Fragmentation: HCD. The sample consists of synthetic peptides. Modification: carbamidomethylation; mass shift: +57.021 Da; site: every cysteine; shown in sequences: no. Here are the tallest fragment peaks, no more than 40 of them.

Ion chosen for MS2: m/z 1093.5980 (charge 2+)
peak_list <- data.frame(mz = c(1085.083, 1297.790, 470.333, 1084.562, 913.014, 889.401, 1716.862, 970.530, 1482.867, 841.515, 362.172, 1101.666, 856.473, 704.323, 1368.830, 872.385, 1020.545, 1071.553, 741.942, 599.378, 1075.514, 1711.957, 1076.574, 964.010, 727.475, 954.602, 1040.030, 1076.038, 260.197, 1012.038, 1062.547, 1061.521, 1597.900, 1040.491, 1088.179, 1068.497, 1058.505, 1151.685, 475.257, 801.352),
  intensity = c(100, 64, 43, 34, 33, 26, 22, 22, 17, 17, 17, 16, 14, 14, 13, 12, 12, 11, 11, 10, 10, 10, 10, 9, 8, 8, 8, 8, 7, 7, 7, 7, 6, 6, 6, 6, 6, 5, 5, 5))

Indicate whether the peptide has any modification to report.
Modifications to report: none.

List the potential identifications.
VFDINDNAPVFLNKEPLLK
Confidence: 99%
Also possible: none

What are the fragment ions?
260.20 [y2]; 362.17 [b3]; 470.33 [y4]; 475.26 [b4]; 599.38 [y5]; 704.32 [b6]; 727.48 [y6]; 741.94 [y13^2+]; 801.35 [b7-17]; 841.52 [y7]; 856.47 [y15^2+]; 872.39 [b8-17]; 889.40 [b8]; 913.01 [y16^2+]; 954.60 [y8]; 964.01 [b17^2+]; 970.53 [y17^2+]; 1012.04 [b18-17^2+]; 1020.55 [b18^2+]; 1068.50 [b10-17]; 1085.08 [parent-17^2+]; 1101.67 [y9]; 1297.79 [y11]; 1368.83 [y12]; 1482.87 [y13]; 1597.90 [y14]; 1711.96 [y15]; 1716.86 [b15]

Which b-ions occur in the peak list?
b3, b4, b6, b8, b15, b17 and b18.

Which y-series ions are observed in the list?
y2, y4, y5, y6, y7, y8, y9, y11, y12, y13, y14, y15, y16 and y17.

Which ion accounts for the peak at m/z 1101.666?
Peak m/z 1101.666 -> y9: the last 9 residues (FLNKEPLLK), charge 1+.